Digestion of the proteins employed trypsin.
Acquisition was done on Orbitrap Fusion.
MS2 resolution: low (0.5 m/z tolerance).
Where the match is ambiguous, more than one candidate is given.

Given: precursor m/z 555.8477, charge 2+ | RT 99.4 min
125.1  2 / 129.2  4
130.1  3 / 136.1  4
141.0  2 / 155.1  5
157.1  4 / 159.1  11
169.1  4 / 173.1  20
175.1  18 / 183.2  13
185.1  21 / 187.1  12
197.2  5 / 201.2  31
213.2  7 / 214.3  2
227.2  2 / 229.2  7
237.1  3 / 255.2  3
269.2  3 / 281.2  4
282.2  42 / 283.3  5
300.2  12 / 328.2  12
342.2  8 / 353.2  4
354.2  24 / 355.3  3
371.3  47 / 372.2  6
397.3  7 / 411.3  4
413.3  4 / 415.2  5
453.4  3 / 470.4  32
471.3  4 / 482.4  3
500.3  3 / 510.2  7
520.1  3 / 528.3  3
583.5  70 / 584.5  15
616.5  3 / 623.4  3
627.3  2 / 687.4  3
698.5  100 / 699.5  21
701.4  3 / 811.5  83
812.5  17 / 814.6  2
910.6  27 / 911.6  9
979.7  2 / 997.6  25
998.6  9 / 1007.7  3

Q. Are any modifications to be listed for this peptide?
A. None to report.

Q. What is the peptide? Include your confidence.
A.
1) LSVLDLVPVR 99%

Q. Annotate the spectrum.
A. 175.1 is y1 +R | 371.3 is y3 +PV | 470.4 is y4 +V | 583.5 is y5 +L | 698.5 is y6 +D | 811.5 is y7 +L | 910.6 is y8 +V | 997.6 is y9 +S | 201.2 is b2 +LS | 300.2 is b3 +V | 413.3 is b4 +L | 528.3 is b5 +D | 157.1 is y1-H2O | 353.2 is y3-H2O | 354.2 is y3-NH3 | 979.7 is y9-H2O | 183.2 is b2-H2O | 282.2 is b3-H2O | 510.2 is b5-H2O | 623.4 is b6-H2O | 173.1 is a2 | 500.3 is a5 | 355.3 is y3-NH3 M+1 | 372.2 is y3 M+1 | 471.3 is y4 M+1 | 584.5 is y5 M+1 | 699.5 is y6 M+1 | 812.5 is y7 M+1 | 911.6 is y8 M+1 | 998.6 is y9 M+1

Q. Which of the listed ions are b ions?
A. b2, b3, b4 and b5.

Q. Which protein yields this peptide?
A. Luciferase-like monooxygenase (MSMEI_4902, I7GDC7), residues 3 to 12.